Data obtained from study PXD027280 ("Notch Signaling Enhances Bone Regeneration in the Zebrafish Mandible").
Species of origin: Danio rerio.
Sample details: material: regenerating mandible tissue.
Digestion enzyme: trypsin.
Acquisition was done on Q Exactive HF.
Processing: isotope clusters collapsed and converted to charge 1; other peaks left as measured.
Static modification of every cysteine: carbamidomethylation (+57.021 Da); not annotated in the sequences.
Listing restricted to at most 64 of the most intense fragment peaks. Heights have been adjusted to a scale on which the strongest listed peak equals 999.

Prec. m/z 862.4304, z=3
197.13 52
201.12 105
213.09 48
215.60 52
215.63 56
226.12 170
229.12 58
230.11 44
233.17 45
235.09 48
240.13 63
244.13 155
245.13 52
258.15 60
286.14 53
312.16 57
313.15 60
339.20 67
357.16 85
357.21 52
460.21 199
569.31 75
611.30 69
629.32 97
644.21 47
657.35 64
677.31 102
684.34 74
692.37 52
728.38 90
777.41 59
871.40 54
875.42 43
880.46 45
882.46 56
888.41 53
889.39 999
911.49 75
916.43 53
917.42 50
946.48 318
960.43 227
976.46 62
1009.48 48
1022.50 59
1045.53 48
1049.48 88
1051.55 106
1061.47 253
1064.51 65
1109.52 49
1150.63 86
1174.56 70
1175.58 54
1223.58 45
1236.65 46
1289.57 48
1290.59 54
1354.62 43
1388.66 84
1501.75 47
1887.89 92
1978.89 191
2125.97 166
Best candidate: ADVETLVCPVLVDLTAPDSNDDVK - high
Mods: only the fixed ones
Molecular formula: C110H181N27O42S
Matched intensity: 36%
Cleavages seen: 11 of 23
Source protein: Serine/threonine-protein phosphatase 4 regulatory subunit 1 (ppp4r1, Q7ZUL5)
Residues: 149-172
Annotation: a3 = 258.15, b3 = 286.14, b6-H2O = 611.30, b6 = 629.32, y6 = 677.31, b7 = 728.38, b8 = 888.41, y8 = 889.39, y9 = 960.43, y10 = 1061.47, y11 = 1174.56, y13 = 1388.66, y14 = 1501.75